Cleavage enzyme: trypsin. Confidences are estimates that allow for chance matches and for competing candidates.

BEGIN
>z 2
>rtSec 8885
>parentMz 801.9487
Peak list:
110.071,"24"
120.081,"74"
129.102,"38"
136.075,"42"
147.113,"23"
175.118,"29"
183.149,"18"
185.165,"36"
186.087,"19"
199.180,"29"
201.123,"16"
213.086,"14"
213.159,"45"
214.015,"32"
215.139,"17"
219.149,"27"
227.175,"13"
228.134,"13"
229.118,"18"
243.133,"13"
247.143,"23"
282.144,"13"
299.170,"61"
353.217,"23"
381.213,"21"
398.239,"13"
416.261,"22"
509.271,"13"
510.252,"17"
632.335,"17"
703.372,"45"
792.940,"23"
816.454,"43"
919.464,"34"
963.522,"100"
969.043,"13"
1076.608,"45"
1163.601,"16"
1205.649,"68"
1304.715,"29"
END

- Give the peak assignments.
  y1+	175.12
y4+	416.26
y6+	632.34
y7+	703.37
y8+	816.45
y9+	963.52
y10+	1076.61
y11+	1205.65
y12+	1304.72
b2+	186.09
b3+	299.17
b4+	398.24
b3-NH3+	282.14
b4-NH3+	381.21
b5-H2O+	509.27
b5-NH3+	510.25
p-H2O++	792.94
LV-CO internal	185.17
VE-CO internal	201.12
LV internal	213.16
EI-CO internal	215.14
VE internal	229.12
EI internal	243.13
immonium F	120.08

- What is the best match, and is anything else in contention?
  QGLVEIFIATDVAAR 0.99

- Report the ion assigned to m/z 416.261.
  You are looking at y4+ at m/z 416.261, which corresponds to the last 4 residues (VAAR), charge 1+.